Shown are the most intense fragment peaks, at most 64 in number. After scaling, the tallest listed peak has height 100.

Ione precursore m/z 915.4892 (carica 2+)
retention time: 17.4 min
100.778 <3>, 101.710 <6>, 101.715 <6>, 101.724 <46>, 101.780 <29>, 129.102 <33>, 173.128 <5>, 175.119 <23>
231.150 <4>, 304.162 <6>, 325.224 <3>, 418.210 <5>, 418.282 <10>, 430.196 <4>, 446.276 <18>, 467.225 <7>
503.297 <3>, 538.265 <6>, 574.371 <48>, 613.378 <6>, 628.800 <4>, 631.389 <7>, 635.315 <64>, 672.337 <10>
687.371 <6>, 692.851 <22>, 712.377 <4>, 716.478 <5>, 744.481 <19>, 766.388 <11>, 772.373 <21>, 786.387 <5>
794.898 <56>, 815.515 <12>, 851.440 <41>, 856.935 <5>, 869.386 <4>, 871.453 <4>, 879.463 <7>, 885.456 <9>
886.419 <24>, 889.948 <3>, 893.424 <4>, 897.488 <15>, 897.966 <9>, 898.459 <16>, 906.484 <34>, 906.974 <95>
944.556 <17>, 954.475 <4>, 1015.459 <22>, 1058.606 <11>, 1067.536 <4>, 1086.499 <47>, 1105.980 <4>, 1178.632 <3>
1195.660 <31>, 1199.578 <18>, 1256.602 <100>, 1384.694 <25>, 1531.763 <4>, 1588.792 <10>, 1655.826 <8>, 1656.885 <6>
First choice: KLGFKGLAENHPAYER
Assignment confidence: secure, 99%
Elemental formula: C83H128N24O23; Explained intensity: 76%; Source protein: Transcriptional regulator, MarR family with acetyltransferase activity (Amuc_0834, B2UQD2); Protein's organism: Akkermansia muciniphila; Measured neutral mass: 1828.964 Da; Order taken from the database: none
Ions assigned:
ion	m/z
y1+	175.119
y2+	304.162
y3+	467.225
y4+	538.265
y5+	635.315
y6+	772.373
y7+	886.419
y8+	1015.459
y9+	1086.499
y10+	1199.578
y11+	1256.602
y11++	628.800
y12+	1384.694
y12++	692.851
y13+	1531.763
y13++	766.388
y14+	1588.792
y14++	794.898
y15++	851.440
b4+	446.276
b5+	574.371
b6+	631.389
b7+	744.481
b8+	815.515
b9+	944.556
b10+	1058.606
b11+	1195.660
y7-NH3+	869.386
y14-NH3++	786.387
b6-H2O+	613.378
b11-NH3+	1178.632
a4+	418.282
a7+	716.478
precursor-H2O++	906.484
precursor-NH3++	906.974

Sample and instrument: Sample from Akkermansia muciniphila ATCC BAA-835. Conditions of this sample: strain: MucT (ATCC BAA-835); material: cells; medium: basal medium; treatment: vehicle control; time: 12 h. The protease here was trypsin. Fragmentation was carried out by HCD, with Orbitrap Exploris 480 as the instrument.